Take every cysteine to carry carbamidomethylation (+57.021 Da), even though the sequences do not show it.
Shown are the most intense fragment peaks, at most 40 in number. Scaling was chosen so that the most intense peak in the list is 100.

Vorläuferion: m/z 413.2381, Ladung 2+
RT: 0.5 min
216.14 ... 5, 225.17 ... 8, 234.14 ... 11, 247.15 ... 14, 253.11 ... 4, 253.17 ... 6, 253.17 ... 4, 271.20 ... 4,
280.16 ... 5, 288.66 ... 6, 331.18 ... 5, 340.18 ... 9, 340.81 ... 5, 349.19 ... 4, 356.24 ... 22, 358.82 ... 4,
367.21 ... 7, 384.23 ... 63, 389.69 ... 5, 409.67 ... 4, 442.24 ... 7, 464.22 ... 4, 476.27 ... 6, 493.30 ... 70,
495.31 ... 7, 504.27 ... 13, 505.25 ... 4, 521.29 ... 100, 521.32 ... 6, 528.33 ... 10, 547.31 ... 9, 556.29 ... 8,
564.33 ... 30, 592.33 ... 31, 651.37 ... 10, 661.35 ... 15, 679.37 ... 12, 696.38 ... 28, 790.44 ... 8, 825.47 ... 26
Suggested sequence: RLNHASK
Chance of being right: 99%
Modified residues: none; Chemical formula: C34H60N14O10; Theoretical neutral mass: 824.4617 Da; Intensity explained: 75%; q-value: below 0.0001; Protein: ATP-dependent Clp protease ATP-binding subunit ClpX (clpX, B8GX14); Position in protein: 97-103; Neutral mass: 824.462 Da
Fragment ions:
- 234.14: y2
- 442.24: y4
- 556.29: y5
- 384.23: b3
- 521.29: b4
- 592.33: b5
- 679.37: b6
- 340.18: b6(2+)
- 216.14: y2-H2O
- 651.37: y6-H2O
- 253.17: b2-NH3
- 367.21: b3-NH3
- 504.27: b4-NH3
- 661.35: b6-H2O
- 331.18: b6-H2O(2+)
- 356.24: a3
- 493.30: a4
- 564.33: a5
- 825.47: precursor

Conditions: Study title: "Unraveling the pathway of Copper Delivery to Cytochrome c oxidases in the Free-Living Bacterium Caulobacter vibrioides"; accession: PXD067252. The material is from Caulobacter vibrioides NA1000. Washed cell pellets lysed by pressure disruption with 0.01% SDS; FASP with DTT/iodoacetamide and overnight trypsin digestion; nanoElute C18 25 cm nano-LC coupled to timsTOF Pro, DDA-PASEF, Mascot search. Experimental condition: strain: NA1000; material: whole cells. Digestion: trypsin. The data come from timsTOF Pro.